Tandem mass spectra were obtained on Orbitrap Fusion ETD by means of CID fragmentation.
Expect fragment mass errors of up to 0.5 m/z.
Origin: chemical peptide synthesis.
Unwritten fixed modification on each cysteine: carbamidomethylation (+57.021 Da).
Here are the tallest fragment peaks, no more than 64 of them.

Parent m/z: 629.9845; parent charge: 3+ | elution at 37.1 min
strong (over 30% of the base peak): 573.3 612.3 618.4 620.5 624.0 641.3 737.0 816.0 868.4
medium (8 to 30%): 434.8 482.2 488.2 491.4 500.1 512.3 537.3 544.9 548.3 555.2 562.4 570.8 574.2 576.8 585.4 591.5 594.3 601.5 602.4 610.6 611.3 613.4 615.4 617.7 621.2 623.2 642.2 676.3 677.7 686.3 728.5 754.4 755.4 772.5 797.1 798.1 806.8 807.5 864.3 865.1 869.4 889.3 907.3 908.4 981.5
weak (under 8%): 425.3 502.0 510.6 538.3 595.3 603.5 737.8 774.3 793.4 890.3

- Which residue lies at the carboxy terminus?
  R = arginine.

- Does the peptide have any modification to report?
  No.

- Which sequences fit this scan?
  CPSATIYNINIESHLR [0.99]

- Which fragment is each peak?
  [(737.0, "y12++"), (816.0, "y14++"), (641.3, "y5+"), (624.0, "precursor-H2O+++"), (868.4, "y7+"), (612.3, "b6-H2O+"), (512.3, "y4+"), (907.3, "b8+"), (754.4, "y6+"), (686.3, "y11++"), (772.5, "y13++"), (869.4, "y7+ isotope"), (889.3, "b8-H2O+"), (642.2, "y5+ isotope"), (613.4, "b6-H2O+ isotope"), (491.4, "y8++"), (548.3, "y9++"), (981.5, "y8+"), (755.4, "y6+ isotope"), (908.4, "b8+ isotope"), (425.3, "y3+"), (510.6, "b9++"), (793.4, "b7+")]

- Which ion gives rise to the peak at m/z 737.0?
  m/z 737.0: y12++, the last 12 residues (TIYNINIESHLR), charge 2+.

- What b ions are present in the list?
  b7, b8 and b9.

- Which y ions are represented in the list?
  y3, y4, y5, y6, y7, y8, y9, y11, y12, y13 and y14.